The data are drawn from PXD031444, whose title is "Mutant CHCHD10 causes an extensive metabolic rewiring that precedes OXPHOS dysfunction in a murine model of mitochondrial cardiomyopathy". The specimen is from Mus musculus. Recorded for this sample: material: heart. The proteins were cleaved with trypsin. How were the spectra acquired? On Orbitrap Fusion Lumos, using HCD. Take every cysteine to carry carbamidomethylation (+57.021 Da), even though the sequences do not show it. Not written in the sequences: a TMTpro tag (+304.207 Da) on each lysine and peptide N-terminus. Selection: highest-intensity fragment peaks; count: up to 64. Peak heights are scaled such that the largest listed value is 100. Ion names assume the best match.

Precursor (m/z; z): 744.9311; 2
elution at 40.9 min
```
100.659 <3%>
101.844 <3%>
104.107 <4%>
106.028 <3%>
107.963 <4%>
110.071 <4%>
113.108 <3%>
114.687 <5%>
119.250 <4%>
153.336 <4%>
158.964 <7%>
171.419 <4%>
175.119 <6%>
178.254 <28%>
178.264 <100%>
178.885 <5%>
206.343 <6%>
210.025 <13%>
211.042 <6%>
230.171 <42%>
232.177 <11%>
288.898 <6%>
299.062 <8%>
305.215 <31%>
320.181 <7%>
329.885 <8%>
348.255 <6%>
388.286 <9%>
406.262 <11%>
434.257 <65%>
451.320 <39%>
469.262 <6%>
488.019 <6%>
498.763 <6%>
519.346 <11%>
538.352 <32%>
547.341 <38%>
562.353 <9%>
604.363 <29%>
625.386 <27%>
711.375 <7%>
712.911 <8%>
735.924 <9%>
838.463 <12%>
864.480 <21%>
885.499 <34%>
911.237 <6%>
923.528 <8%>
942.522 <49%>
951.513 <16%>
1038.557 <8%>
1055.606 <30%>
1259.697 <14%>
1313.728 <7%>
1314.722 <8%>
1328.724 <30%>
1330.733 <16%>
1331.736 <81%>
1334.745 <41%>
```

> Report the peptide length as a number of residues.
It has 8 residues.

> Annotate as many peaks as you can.
305.215 tag ion | 406.262 a1 | 434.257 b1 | 451.320 y1 | 519.346 a2 | 538.352 y2 | 547.341 b2 | 604.363 b3 | 625.386 y3 | 735.924 parent-H2O++ | 864.480 b5 | 885.499 y5 | 942.522 y6 | 951.513 b6 | 1055.606 y7

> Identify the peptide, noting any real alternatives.
ELGPYSSK (almost certain, 99%)

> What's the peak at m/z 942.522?
Ion y6 is the peak at m/z 942.522: the last 6 residues (GPYSSK), charge 1+.

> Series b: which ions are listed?
b1, b2, b3, b5 and b6.

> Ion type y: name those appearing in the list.
y1, y2, y3, y5, y6 and y7.

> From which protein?
Calpain-2 catalytic subunit (Capn2, O08529), residues 62 to 69.